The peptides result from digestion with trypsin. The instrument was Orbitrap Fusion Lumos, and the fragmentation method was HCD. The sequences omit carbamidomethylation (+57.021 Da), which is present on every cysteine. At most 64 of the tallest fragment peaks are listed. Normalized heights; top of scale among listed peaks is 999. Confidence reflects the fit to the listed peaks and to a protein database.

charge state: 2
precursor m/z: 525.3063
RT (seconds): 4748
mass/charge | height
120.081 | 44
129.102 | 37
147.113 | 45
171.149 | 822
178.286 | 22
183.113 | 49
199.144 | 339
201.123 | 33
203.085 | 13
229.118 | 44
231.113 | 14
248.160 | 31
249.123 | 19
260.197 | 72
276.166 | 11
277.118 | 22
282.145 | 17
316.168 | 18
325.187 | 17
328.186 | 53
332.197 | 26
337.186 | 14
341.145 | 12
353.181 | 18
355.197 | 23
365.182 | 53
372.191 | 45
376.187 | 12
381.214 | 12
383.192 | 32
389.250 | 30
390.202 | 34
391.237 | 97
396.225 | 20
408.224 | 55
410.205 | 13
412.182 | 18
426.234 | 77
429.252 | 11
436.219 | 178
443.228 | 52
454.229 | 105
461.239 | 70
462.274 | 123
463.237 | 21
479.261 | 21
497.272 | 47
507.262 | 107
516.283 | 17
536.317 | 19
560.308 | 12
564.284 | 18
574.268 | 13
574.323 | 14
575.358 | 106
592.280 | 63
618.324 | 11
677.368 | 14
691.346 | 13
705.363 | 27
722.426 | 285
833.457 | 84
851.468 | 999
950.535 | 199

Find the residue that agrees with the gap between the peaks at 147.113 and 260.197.
gap=113.084; residue=leucine or isoleucine (L/I); residue mass=113.084

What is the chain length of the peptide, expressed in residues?
Peptide length = 9 residues.

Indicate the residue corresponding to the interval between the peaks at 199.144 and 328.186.
The residue mass of glutamate (E) is 129.043, which matches the gap of 129.042.

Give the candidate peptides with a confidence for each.
* VVEFLAMLK (confidence 0.99)

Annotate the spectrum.
147.113 (y1); 260.197 (y2); 391.237 (y3); 462.274 (y4); 575.358 (y5); 722.426 (y6); 851.468 (y7); 426.234 (y7 2+); 950.535 (y8); 199.144 (b2); 328.186 (b3); 129.102 (y1-H2O); 833.457 (y7-H2O); 171.149 (a2); 201.123 (internal-VE-CO); 203.085 (internal-AM); 229.118 (internal-VE); 249.123 (internal-EF-CO); 277.118 (internal-EF); 316.168 (internal-LAM); 332.197 (internal-FLA); 372.191 (internal-EFL-H2O); 376.187 (internal-VEF); 390.202 (internal-EFL); 429.252 (internal-LAML); 461.239 (internal-EFLA); 463.237 (internal-FLAM); 120.081 (F immonium)

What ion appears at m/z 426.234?
The signal at m/z 426.234 is annotated y7 2+: the last 7 residues (EFLAMLK), charge 2+.

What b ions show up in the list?
b2 and b3.